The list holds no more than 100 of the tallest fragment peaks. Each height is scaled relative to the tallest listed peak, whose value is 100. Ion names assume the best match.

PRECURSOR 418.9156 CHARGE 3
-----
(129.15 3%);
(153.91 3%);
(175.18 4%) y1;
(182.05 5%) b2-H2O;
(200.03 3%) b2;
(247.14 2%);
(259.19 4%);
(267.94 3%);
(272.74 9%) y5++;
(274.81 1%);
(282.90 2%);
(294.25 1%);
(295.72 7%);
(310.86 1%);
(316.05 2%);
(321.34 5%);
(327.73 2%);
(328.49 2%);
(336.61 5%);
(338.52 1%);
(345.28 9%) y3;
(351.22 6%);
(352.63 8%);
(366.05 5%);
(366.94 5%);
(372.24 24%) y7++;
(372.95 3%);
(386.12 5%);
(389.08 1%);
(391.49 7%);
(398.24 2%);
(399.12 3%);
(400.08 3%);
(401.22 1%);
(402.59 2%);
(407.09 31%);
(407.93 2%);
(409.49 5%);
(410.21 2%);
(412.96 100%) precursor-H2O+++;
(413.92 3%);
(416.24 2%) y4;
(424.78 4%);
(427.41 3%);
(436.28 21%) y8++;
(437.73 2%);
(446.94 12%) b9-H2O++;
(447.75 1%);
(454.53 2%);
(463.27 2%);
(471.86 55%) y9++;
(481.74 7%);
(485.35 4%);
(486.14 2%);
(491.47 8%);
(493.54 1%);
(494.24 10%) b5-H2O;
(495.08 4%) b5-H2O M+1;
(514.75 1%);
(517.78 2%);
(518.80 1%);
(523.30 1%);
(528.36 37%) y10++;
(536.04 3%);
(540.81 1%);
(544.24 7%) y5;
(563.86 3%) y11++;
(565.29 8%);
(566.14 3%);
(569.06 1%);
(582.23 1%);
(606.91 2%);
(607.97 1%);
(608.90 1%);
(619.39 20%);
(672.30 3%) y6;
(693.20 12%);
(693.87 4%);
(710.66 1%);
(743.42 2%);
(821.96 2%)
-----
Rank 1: QAIAQAQKAGIR [high, 99%]
PTMs: none
Calculated monoisotopic mass: 1253.7204 Da
Cleavages seen: 10 of 11
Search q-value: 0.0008
Species: Trichococcus patagoniensis

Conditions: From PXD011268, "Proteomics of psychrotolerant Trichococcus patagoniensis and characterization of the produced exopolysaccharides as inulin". The biological source of the sample is Trichococcus patagoniensis. Sample details: strain: DSM 18806T; material: cells; treatment: growth at 0 °C; extract: French press lysate, in-gel tryptic digest; fraction: gel slice a. Peptides were generated by digestion with trypsin. The measurements used LTQ Orbitrap as the mass spectrometer and CID for fragmentation. MS2 resolution: low (0.5 m/z tolerance).